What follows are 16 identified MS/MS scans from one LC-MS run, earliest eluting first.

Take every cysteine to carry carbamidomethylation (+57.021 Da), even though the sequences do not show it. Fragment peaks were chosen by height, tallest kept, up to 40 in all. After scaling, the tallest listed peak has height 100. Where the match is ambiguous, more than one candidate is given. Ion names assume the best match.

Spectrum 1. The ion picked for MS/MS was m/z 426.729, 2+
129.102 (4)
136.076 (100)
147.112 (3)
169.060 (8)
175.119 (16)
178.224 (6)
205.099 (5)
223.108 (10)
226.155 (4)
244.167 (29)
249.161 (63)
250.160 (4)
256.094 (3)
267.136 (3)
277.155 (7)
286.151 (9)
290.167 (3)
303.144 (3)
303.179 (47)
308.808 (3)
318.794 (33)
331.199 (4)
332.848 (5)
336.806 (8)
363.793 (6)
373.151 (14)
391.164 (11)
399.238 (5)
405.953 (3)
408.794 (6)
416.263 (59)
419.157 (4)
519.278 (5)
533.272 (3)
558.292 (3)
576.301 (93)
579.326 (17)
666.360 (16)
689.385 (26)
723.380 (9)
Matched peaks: y1 = 147.112 | y2 = 244.167 | y3 = 331.199 | y5 = 519.278 | y6 = 576.301 | y7 = 689.385 | b2 = 277.155 | y1-H2O = 129.102 | y2-H2O = 226.155 | y6-H2O = 558.292 | a2 = 249.161 | imm(Y) = 136.076
Putative peptide: YLGSTSPK
Reliability: very high, 99%
Formula: C38H61N9O13
Matched intensity: 52%
Backbone bonds with an ion: 6 of 7

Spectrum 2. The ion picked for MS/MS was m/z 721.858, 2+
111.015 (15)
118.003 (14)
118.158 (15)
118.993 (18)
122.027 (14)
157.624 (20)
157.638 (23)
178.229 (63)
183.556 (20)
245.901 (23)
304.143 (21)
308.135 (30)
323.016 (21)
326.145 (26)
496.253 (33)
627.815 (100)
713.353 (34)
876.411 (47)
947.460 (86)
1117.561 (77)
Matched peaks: y8 = 876.411 | y9 = 947.460 | y11 = 1117.561 | y12++ = 627.815 | b3 = 326.145 | b5 = 496.253 | b3-H2O = 308.135 | precursor-NH3++ = 713.353
Putative peptide: TSHGLANSGDSQLR
Reliability: high, 90%
Formula: C57H95N21O23
Matched intensity: 62%
Backbone bonds with an ion: 4 of 13

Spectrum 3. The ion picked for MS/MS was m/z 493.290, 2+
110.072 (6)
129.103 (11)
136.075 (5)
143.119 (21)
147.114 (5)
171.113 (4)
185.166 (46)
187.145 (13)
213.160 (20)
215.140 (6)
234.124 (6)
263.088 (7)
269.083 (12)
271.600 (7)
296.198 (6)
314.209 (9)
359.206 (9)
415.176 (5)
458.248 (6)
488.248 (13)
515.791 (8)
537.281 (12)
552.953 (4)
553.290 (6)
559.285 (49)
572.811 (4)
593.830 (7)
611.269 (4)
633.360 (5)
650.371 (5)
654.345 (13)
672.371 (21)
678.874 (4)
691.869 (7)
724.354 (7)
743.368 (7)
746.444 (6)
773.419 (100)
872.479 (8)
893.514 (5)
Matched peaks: y3 = 359.206 | y4 = 488.248 | y5 = 559.285 | y6 = 672.371 | y7 = 773.419 | y8 = 872.479 | b2 = 213.160 | b3 = 314.209 | b3-H2O = 296.198 | a2 = 185.166 | internal-TL-CO = 187.145 | internal-TL = 215.140
Putative peptide: LVTLAESPR
Reliability: very high, 99%
Formula: C43H76N12O14
Matched intensity: 60%
Backbone bonds with an ion: 6 of 8

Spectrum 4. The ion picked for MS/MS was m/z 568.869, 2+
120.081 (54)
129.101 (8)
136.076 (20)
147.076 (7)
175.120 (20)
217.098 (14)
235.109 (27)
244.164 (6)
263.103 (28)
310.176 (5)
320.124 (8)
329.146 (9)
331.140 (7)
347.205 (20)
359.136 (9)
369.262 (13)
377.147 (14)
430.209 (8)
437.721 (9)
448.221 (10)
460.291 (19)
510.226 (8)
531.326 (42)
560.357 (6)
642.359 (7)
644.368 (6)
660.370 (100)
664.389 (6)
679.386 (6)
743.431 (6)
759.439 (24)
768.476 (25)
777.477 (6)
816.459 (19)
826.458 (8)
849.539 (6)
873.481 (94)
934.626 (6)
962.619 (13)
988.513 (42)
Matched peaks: y1 = 175.120 | y8 = 768.476 | b3 = 369.262 | b9 = 849.539 | b10 = 962.619 | a10 = 934.626 | precursor-NH3++ = 560.357
Putative peptide: LVRPGGGVLLR
Reliability: high, 90%
Formula: C51H93N17O12
Matched intensity: 12%
Backbone bonds with an ion: 3 of 10
Probable co-eluting peptide: FDGGVEAIATR [z=2] - b2 = 263.103 | b3 = 320.124 | y3 = 347.205 | b4 = 377.147 | y4 = 460.291 | y5 = 531.326 | y6 = 660.370 | y7 = 759.439 | y8 = 816.459 | y9 = 873.481 | y10 = 988.513

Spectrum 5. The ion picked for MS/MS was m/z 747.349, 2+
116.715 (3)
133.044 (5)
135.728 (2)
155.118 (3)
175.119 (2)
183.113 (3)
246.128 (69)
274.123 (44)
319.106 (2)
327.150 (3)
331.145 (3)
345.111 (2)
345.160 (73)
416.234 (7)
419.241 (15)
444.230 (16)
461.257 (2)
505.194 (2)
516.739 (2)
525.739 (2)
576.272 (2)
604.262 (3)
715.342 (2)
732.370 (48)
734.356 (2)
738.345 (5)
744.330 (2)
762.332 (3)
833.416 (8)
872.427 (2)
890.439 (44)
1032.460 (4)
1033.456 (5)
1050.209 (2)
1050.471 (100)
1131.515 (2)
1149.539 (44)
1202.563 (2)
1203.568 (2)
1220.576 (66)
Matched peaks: y1 = 175.119 | y3 = 419.241 | y6 = 732.370 | y7 = 833.416 | y8 = 890.439 | y9 = 1050.471 | y9++ = 525.739 | y10 = 1149.539 | y11 = 1220.576 | b2 = 274.123 | b3 = 345.160 | b4 = 444.230 | b5 = 604.262 | b7 = 762.332 | y6-NH3 = 715.342 | y8-H2O = 872.427 | y9-H2O = 1032.460 | y9-H2O++ = 516.739 | y11-H2O = 1202.563 | b3-H2O = 327.150 | a1 = 133.044 | a2 = 246.128 | a4 = 416.234 | precursor-H2O++ = 738.345 | internal-CGT = 319.106 | internal-AVC = 331.145 | y9-H2O 13C = 1033.456 | y11-H2O 13C = 1203.568
Putative peptide: CIAVCGTPSEPFR
Reliability: very high, 99%
Formula: C63H100N18O20S2
Matched intensity: 96%
Backbone bonds with an ion: 8 of 12

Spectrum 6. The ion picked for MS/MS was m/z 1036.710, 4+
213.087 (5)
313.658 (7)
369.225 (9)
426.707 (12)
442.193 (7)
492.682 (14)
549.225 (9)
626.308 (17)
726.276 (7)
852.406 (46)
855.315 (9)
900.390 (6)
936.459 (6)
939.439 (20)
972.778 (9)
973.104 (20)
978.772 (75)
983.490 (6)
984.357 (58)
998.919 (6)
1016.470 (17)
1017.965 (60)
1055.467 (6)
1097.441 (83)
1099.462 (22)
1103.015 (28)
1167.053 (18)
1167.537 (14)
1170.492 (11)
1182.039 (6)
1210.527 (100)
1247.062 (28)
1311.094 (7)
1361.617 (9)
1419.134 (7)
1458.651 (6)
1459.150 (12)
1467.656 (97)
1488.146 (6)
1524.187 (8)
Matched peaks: y3 = 369.225 | y5 = 626.308 | y5++ = 313.658 | y7 = 852.406 | y7++ = 426.707 | y8 = 939.439 | y9 = 1099.462 | y17++ = 1017.965 | y19++ = 1103.015 | y20++ = 1167.053 | y21++ = 1247.062 | y22++ = 1311.094 | y23++ = 1361.617 | y24++ = 1419.134 | y25++ = 1467.656 | y25+++ = 978.772 | y26++ = 1524.187 | y26+++ = 1016.470 | b7 = 726.276 | b8 = 855.315 | b9 = 984.357 | b9++ = 492.682 | b10 = 1097.441 | b10++ = 549.225 | b11 = 1210.527 | b18++ = 998.919 | b19++ = 1055.467 | b21++ = 1182.039 | y25-H2O++ = 1458.651 | y25-NH3++ = 1459.150 | internal-PD = 213.087 | internal-PDTQ = 442.193
Putative peptide: AHGEDTDEEILPDTQCQGLPRPEQQEACSPEPCPPR
Reliability: very high, 99%
Formula: C169H263N51O65S3
Matched intensity: 92%
Backbone bonds with an ion: 19 of 35

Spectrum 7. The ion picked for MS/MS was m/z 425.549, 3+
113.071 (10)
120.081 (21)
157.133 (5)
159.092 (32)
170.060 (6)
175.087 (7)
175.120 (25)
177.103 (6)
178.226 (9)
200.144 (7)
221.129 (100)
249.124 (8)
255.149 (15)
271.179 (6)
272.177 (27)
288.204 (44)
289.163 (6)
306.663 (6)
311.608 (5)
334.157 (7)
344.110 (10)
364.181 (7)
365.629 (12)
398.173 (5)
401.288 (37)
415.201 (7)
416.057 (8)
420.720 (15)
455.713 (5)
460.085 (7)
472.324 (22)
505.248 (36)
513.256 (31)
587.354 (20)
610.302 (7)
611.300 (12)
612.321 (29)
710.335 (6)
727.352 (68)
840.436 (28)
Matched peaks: y1 = 175.120 | y2 = 289.163 | y4 = 513.256 | y5 = 612.321 | y5++ = 306.663 | y6 = 727.352 | y6++ = 364.181 | y7 = 840.436 | y7++ = 420.720 | b2 = 249.124 | y8-NH3++ = 505.248 | a2 = 221.129 | internal-FW = 334.157 | internal-WLD = 415.201 | imm(F) = 120.081 | imm(W) = 159.092
Putative peptide: TFWLDVSHNR
Reliability: very high, 99%
Formula: C58H83N17O16
Matched intensity: 59%
Backbone bonds with an ion: 7 of 9

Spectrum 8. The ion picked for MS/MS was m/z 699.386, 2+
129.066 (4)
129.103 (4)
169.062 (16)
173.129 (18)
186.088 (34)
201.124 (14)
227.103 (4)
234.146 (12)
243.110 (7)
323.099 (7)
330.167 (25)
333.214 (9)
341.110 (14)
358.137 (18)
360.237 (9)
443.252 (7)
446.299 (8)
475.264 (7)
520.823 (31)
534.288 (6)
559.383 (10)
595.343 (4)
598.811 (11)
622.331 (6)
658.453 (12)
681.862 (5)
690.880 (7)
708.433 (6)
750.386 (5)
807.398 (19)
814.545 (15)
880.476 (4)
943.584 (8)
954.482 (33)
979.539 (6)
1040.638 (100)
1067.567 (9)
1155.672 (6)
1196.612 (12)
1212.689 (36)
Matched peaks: y2 = 234.146 | y3 = 333.214 | y4 = 446.299 | y5 = 559.383 | y6 = 658.453 | y8 = 814.545 | y9 = 943.584 | y10 = 1040.638 | y10++ = 520.823 | y11 = 1155.672 | y12 = 1212.689 | b2 = 186.088 | b3 = 243.110 | b4 = 358.137 | y1-H2O = 129.103 | b2-NH3 = 169.062 | b4-NH3 = 341.110 | precursor-NH3++ = 690.880 | internal-PE = 227.103 | internal-PEGVVL = 595.343
Putative peptide: GQGDPEGVVLLVSK
Reliability: very high, 99%
Formula: C61H104N16O21
Matched intensity: 62%
Backbone bonds with an ion: 10 of 13

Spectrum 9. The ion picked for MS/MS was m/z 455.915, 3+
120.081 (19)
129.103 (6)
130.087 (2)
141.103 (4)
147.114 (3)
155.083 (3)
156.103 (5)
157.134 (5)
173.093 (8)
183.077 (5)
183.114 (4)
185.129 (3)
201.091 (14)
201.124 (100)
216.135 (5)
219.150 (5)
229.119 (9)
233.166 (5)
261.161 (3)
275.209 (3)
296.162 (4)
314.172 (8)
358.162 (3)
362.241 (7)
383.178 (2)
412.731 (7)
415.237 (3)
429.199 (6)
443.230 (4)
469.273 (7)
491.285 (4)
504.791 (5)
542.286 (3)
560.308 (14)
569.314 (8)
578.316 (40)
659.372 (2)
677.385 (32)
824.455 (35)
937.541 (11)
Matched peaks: y1 = 147.114 | y2 = 275.209 | y3 = 362.241 | y4 = 491.285 | y5 = 578.316 | y6 = 677.385 | y7 = 824.455 | y7++ = 412.731 | y8 = 937.541 | y8++ = 469.273 | y9++ = 504.791 | y10++ = 569.314 | b2 = 229.119 | b3 = 358.162 | b4 = 429.199 | b5 = 542.286 | y1-H2O = 129.103 | y1-NH3 = 130.087 | y5-H2O = 560.308 | y6-H2O = 659.372 | a2 = 201.124 | internal-AL-CO = 157.134 | internal-AL = 185.129 | internal-SK = 216.135 | internal-LF-CO = 233.166 | internal-LF = 261.161 | internal-IEA-H2O = 296.162 | internal-IEA = 314.172 | imm(F) = 120.081
Putative peptide: DIEALFVSESKK
Reliability: very high, 99%
Formula: C61H100N14O21
Matched intensity: 86%
Backbone bonds with an ion: 10 of 11

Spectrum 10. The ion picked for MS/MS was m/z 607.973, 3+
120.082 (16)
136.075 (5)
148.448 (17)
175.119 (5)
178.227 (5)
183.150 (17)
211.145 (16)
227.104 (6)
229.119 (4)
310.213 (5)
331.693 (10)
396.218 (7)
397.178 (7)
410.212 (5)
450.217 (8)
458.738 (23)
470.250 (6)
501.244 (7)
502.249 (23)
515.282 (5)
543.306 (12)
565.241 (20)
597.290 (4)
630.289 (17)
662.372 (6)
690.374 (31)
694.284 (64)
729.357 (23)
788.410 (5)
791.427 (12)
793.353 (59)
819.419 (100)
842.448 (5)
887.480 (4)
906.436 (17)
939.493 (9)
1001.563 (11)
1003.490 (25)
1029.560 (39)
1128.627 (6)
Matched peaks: y1 = 175.119 | y3 = 450.217 | y4 = 565.241 | y5 = 694.284 | y6 = 793.353 | y6++ = 397.178 | y7 = 906.436 | y8 = 1003.490 | y8++ = 502.249 | b4 = 543.306 | b5 = 690.374 | b6 = 819.419 | b6++ = 410.212 | b7++ = 458.738 | b8 = 1029.560 | b8++ = 515.282 | b9 = 1128.627 | y4-CH4SO = 501.244 | y5-CH4SO = 630.289 | y6-CH4SO = 729.357 | y8-CH4SO = 939.493 | y8-CH4SO++ = 470.250 | a6 = 791.427 | a8 = 1001.563 | internal-PL-CO = 183.150 | internal-PL = 211.145 | internal-EP = 227.104 | internal-VE = 229.119 | internal-PLV = 310.213 | imm(F) = 120.082
Putative peptide: LRSWFEPLVEDM(ox)QR
Reliability: very high, 99%
Formula: C81H124N22O24S
Matched intensity: 90%
Backbone bonds with an ion: 9 of 13

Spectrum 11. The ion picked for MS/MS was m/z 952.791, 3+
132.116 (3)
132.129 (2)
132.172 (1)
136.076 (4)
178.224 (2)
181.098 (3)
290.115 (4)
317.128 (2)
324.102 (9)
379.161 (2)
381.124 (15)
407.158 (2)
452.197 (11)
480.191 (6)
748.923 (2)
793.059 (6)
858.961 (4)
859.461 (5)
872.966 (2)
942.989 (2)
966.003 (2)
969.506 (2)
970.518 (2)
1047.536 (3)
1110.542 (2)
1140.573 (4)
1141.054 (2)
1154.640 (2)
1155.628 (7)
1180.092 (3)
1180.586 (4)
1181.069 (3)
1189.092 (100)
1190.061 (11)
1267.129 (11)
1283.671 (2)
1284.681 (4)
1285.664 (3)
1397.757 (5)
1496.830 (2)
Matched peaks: y16++ = 872.966 | y17++ = 966.003 | y18++ = 1047.536 | y20++ = 1140.573 | y21++ = 1189.092 | y23++ = 1267.129 | b2 = 324.102 | b3 = 381.124 | b4 = 480.191 | y21-H2O++ = 1180.092 | y21-NH3++ = 1180.586 | a4 = 452.197 | internal-CGV = 317.128 | imm(Y) = 136.076
Putative peptide: YCGVPGEYWLGNDRISQLTNMGPTK
Reliability: high, 90%
Formula: C125H190N34O39S2
Matched intensity: 68%
Backbone bonds with an ion: 7 of 24

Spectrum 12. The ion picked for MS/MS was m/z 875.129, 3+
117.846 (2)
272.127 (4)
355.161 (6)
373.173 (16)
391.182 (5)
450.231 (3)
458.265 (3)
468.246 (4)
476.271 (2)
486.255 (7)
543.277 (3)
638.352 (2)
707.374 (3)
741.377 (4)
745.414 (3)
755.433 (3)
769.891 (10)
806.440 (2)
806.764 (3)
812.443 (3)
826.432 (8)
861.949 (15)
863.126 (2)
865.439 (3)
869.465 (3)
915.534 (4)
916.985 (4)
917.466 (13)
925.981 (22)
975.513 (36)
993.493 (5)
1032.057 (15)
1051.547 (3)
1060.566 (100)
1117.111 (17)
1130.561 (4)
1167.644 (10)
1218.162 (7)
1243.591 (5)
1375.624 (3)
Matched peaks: y7 = 865.439 | y8 = 993.493 | y9 = 1130.561 | y12++ = 741.377 | y13++ = 769.891 | y14++ = 826.432 | y15++ = 861.949 | y16++ = 925.981 | y17++ = 975.513 | y18++ = 1032.057 | y19++ = 1060.566 | y20++ = 1117.111 | y21++ = 1167.644 | y22++ = 1218.162 | y22+++ = 812.443 | b4 = 391.182 | y16-H2O++ = 916.985 | y16-NH3++ = 917.466 | b3-H2O = 272.127 | b4-H2O = 373.173 | b5-H2O = 486.255 | b6-H2O = 543.277 | b8-H2O = 755.433 | b20-NH3++ = 1051.547 | precursor-NH3+++ = 869.465
Putative peptide: STTTIGLVQALGTHLHQNVFACVR
Reliability: high, 90%
Formula: C114H187N35O34S
Matched intensity: 87%
Backbone bonds with an ion: 14 of 23

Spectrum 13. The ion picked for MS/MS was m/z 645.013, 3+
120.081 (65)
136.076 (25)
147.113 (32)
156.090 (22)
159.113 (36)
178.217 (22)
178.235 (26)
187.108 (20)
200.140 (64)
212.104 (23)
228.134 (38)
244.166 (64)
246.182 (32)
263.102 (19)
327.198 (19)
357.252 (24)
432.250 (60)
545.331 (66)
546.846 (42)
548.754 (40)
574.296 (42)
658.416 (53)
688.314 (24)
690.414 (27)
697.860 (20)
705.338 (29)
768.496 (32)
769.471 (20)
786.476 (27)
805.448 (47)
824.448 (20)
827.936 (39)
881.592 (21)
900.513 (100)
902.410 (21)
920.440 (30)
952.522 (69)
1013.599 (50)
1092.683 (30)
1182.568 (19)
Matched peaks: y1 = 147.113 | y2 = 246.182 | y4 = 432.250 | y5 = 545.331 | y6 = 658.416 | y7 = 786.476 | y8 = 900.513 | y9 = 1013.599 | b5 = 574.296 | b6 = 705.338 | b8 = 920.440 | b6-NH3 = 688.314 | b8-H2O = 902.410 | internal-LN-CO = 200.140 | internal-LN = 228.134 | imm(F) = 120.081
Putative peptide: QFLGQMSQLNQLLGEVK
Reliability: very high, 99%
Formula: C85H141N23O26S
Matched intensity: 50%
Backbone bonds with an ion: 10 of 16

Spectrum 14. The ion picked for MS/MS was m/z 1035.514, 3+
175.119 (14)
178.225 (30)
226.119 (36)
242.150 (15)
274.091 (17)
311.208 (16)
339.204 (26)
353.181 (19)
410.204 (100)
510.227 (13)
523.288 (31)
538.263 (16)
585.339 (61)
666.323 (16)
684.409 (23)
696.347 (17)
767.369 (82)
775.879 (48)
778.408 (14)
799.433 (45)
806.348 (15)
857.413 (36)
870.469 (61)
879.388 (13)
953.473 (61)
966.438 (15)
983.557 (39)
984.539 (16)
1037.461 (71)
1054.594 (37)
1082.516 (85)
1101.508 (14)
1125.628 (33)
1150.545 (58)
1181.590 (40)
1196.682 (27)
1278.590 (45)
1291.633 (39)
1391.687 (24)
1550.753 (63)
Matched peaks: y1 = 175.119 | y5 = 585.339 | y6 = 684.409 | y7 = 799.433 | y8 = 870.469 | y9 = 983.557 | y10 = 1054.594 | y11 = 1125.628 | y12 = 1196.682 | y26++ = 1291.633 | b4 = 353.181 | b5 = 410.204 | b6 = 523.288 | internal-PAG = 226.119 | internal-AGL = 242.150 | internal-PAGL = 339.204
Putative peptide: (ac)-AAPAGLPAEAAGAECSEEALAAALADVPELAR
Reliability: high, 90%
Formula: C132H214N36O48S
Matched intensity: 42%
Backbone bonds with an ion: 12 of 31

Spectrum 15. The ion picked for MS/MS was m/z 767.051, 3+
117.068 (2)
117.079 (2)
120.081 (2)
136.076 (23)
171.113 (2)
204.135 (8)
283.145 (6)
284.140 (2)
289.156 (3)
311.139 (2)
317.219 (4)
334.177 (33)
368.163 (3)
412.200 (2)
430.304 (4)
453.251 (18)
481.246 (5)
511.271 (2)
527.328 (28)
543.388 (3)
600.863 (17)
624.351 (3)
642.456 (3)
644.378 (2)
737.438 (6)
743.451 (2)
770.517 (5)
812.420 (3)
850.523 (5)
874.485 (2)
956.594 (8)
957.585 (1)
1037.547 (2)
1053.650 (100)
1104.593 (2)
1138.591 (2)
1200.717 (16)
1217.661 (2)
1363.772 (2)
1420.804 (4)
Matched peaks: y5 = 644.378 | y6 = 743.451 | y7 = 874.485 | y8 = 1037.547 | y9 = 1138.591 | imm(Y) = 136.076
Putative peptide: ETMLSDGLNSLTYMVLEVQR
Reliability: high, 90%
Formula: C98H163N25O34S2
Matched intensity: 10%
Backbone bonds with an ion: 5 of 19
Probable co-eluting peptide: LGYFPWQVLLLGK [z=2] - b2 = 171.113 | y2 = 204.135 | y3 = 317.219 | b3 = 334.177 | y4 = 430.304 | b4 = 481.246 | y5 = 543.388 | y6 = 642.456 | y7 = 770.517 | y8 = 956.594 | y9 = 1053.650 | b9 = 1104.593 | y10 = 1200.717 | y12 = 1420.804

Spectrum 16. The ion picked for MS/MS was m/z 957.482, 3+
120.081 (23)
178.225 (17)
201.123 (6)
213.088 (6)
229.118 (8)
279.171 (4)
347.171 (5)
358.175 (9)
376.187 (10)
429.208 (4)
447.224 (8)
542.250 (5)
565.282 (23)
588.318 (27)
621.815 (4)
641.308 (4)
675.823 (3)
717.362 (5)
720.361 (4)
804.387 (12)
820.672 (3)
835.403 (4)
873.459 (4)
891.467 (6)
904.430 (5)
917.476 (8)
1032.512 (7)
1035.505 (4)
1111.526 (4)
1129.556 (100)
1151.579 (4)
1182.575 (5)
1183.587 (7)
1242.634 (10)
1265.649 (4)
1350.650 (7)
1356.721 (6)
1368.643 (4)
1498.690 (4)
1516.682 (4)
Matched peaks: y5 = 588.318 | y6 = 717.362 | y7 = 804.387 | y8 = 917.476 | y9 = 1032.512 | y10 = 1129.556 | y10++ = 565.282 | y11 = 1242.634 | y11++ = 621.815 | b2 = 229.118 | b3 = 376.187 | b4 = 447.224 | b8 = 891.467 | b12 = 1368.643 | y10-H2O = 1111.526 | b3-H2O = 358.175 | b4-H2O = 429.208 | b8-H2O = 873.459 | b12-H2O = 1350.650 | b13-NH3 = 1498.690 | a2 = 201.123 | internal-PD = 213.088 | internal-PDISE = 542.250 | imm(F) = 120.081
Putative peptide: EVFAPFSIFQDSFLIPDISEPGTWK
Reliability: very high, 99%
Formula: C138H196N28O39
Matched intensity: 79%
Backbone bonds with an ion: 12 of 24

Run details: The sample was digested using trypsin. Setup: Orbitrap Fusion Lumos, HCD.